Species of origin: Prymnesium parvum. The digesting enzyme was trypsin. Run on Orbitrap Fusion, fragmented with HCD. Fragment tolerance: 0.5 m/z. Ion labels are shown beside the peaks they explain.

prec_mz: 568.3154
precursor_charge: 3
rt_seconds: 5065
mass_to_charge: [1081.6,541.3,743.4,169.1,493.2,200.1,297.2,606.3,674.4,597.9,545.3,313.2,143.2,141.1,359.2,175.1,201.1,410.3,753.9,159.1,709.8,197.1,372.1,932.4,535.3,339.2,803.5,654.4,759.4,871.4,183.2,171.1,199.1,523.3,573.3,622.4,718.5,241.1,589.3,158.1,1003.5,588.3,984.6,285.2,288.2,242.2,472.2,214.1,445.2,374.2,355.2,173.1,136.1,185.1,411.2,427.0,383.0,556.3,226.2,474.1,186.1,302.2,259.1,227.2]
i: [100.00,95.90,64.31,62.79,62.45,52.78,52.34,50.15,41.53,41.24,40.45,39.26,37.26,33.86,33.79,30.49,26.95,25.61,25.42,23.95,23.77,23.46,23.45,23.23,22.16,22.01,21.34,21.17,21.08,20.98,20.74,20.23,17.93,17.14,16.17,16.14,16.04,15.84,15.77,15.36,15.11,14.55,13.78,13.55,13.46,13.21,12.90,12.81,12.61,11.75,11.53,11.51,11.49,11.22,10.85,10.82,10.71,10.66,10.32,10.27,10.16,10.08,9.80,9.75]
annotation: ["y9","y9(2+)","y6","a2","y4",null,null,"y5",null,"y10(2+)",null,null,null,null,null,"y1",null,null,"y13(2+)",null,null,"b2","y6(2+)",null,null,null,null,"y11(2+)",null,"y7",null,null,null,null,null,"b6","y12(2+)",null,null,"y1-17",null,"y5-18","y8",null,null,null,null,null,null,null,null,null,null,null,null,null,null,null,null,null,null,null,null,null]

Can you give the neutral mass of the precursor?
Applying (m/z − 1.00728) × 3 yields 1701.924 Da.

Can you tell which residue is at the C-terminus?
Arginine, i.e. R.

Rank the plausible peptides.
VPAQLLPLQHLAC[Carbamidomethyl]SR
Probability: 99%
Other contenders: none in contention

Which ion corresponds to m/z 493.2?
That peak, m/z 493.2, is y4: the last 4 residues (ACSR), charge 1+.

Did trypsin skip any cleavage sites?
Zero missed sites.

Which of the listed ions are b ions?
b2 and b6.